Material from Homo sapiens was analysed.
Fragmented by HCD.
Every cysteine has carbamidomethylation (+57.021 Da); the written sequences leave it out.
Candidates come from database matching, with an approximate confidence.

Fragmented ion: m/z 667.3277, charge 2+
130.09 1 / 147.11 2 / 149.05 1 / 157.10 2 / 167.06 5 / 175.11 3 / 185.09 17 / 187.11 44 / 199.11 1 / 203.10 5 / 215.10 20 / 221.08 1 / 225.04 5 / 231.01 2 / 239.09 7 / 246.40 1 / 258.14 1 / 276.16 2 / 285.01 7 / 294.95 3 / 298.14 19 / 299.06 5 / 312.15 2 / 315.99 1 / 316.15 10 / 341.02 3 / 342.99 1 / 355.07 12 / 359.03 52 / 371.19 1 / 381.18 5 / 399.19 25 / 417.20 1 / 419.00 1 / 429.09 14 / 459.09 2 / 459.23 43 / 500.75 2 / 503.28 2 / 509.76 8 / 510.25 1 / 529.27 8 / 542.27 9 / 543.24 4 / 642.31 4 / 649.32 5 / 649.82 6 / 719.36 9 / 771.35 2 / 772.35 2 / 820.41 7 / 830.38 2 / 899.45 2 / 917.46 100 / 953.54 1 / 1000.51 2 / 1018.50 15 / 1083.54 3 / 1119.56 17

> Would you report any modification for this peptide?
None.

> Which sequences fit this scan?
DVTTPTSEQVEK
Estimated probability: 99%

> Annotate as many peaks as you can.
147.11  y1 +K
276.16  y2 +E
503.28  y4 +QV
719.36  y6 +SE
820.41  y7 +T
917.46  y8 +P
459.23  y8²⁺
1018.50  y9 +T
509.76  y9²⁺
1119.56  y10 +T
215.10  b2 +DV
316.15  b3 +T
417.20  b4 +T
130.09  y1-NH3
258.14  y2-H2O
899.45  y8-H2O
500.75  y9-H2O²⁺
298.14  b3-H2O
399.19  b4-H2O
187.11  a2
175.11  TT-CO internal
185.09  TT-H2O internal
199.11  TP internal
203.10  TT internal
543.24  PTSEQ internal
642.31  PTSEQV internal